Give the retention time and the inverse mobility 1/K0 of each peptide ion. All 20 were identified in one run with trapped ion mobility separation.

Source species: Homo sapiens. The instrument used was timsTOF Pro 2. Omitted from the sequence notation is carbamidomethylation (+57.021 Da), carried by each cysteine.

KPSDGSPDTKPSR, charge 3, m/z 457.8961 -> 1/K0 0.725, RT 12.1 min
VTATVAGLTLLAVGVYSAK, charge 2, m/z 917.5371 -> 1/K0 1.084, RT 52.9 min
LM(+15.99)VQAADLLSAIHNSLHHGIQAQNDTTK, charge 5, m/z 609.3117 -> 1/K0 0.841, RT 42.8 min
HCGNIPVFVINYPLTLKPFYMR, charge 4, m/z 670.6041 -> 1/K0 0.897, RT 49.1 min
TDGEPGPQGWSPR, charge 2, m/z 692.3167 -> 1/K0 0.905, RT 27.2 min
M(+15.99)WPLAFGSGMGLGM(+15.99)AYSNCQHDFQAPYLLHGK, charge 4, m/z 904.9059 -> 1/K0 1.035, RT 45.9 min
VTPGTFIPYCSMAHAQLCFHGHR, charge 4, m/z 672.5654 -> 1/K0 0.878, RT 36.8 min
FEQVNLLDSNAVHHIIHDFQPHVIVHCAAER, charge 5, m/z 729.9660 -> 1/K0 0.942, RT 42.2 min
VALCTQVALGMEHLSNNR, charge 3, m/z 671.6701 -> 1/K0 0.895, RT 38.3 min
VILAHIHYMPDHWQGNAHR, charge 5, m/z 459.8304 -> 1/K0 0.765, RT 29.8 min
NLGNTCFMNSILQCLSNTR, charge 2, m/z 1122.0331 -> 1/K0 1.163, RT 51.9 min
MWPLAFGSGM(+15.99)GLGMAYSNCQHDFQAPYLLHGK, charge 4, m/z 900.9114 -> 1/K0 1.025, RT 46.8 min
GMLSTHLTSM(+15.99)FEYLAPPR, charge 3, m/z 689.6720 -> 1/K0 0.839, RT 45.2 min
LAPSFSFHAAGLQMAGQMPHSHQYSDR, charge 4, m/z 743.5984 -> 1/K0 0.967, RT 35.7 min
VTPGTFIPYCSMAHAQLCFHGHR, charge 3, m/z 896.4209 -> 1/K0 1.061, RT 36.8 min
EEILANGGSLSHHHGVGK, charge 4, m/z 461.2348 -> 1/K0 0.758, RT 21.6 min
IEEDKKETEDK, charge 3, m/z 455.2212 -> 1/K0 0.718, RT 11.8 min
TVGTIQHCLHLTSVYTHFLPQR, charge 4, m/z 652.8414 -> 1/K0 0.867, RT 37.9 min
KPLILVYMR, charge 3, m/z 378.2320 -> 1/K0 0.710, RT 36.9 min
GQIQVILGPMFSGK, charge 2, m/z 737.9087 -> 1/K0 0.978, RT 45.7 min